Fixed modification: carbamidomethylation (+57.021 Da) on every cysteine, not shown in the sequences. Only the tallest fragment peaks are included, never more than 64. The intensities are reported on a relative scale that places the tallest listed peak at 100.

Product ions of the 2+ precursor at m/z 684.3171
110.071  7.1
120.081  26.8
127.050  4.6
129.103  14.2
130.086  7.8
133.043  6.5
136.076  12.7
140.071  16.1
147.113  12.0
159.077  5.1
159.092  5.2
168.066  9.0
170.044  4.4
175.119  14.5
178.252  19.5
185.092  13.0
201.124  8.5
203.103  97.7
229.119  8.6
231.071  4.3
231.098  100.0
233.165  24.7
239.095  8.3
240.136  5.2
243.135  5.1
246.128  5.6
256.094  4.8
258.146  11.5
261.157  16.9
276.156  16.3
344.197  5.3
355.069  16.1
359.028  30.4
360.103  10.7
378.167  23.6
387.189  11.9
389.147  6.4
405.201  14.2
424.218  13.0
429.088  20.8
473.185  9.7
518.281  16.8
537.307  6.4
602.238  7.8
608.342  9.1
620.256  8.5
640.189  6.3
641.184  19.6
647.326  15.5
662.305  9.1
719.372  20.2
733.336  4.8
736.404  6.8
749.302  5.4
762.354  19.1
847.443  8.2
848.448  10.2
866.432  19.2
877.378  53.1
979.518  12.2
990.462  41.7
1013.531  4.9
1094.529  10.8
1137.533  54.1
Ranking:
1. TEFLDDELEEK | 0.99
Mods: none; Chemical formula: C59H90N12O25; Monoisotopic mass: 1366.6140 Da; Error: +4.1 ppm; Explained intensity: 55%; Bonds covered: 9 of 10; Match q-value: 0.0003; Order not fixed by the main ion series: T1-E2
Annotated peaks: 147.113 = y1 | 276.156 = y2 | 405.201 = y3 | 518.281 = y4 | 647.326 = y5 | 762.354 = y6 | 877.378 = y7 | 990.462 = y8 | 1137.533 = y9 | 231.098 = b2 | 378.167 = b3 | 129.103 = y1-H2O | 130.086 = y1-NH3 | 258.146 = y2-H2O | 387.189 = y3-H2O | 203.103 = a2 | 201.124 = internal LD-CO | 229.119 = internal LD | 243.135 = internal EL | 360.103 = internal DDE | 120.081 = imm(F)

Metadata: Species: Moorella thermoacetica ATCC 39073. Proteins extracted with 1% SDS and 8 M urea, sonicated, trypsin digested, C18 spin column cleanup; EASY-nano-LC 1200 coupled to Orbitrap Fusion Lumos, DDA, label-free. Sample details: strain: ATCC 39073. For digestion, trypsin was used. Spectra were acquired by HCD fragmentation; the instrument was Orbitrap Fusion Lumos.